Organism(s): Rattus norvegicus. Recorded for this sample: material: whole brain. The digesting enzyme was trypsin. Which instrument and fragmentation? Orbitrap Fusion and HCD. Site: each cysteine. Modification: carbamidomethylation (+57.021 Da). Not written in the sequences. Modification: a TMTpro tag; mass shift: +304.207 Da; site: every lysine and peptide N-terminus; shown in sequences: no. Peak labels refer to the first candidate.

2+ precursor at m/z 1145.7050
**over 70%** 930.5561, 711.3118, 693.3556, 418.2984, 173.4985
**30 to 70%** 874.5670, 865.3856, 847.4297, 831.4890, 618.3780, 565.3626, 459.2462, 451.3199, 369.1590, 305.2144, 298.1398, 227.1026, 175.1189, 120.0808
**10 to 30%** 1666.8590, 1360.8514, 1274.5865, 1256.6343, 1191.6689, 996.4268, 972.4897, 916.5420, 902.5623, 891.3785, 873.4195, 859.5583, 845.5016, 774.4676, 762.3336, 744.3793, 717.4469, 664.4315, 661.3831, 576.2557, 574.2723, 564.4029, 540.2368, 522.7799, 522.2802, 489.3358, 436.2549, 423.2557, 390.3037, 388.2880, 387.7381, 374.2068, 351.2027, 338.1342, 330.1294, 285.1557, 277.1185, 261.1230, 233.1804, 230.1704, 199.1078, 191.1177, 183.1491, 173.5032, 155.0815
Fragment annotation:
* 451.3199 = y1 +K
* 565.3626 = y2 +N
* 664.4315 = y3 +V
* 874.5670 = y5 +PL
* 1360.8514 = y9
* 418.2984 = b1 +I
* 489.3358 = b2 +A
* 618.3780 = b3 +E
* 717.4469 = b4 +V
* 774.4676 = b5 +G
* 831.4890 = b6 +G
* 930.5561 = b7 +V
* 390.3037 = a1
* 902.5623 = a7
* 374.2068 = internal PYL
* 305.2144 = whole tag
ID: IAEVGGVPYLLPLVNK (99%)
PTMs: only the fixed ones | Error: -0.1 ppm | Explained intensity: 35% | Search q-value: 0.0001 | Observed mass: 2289.395 Da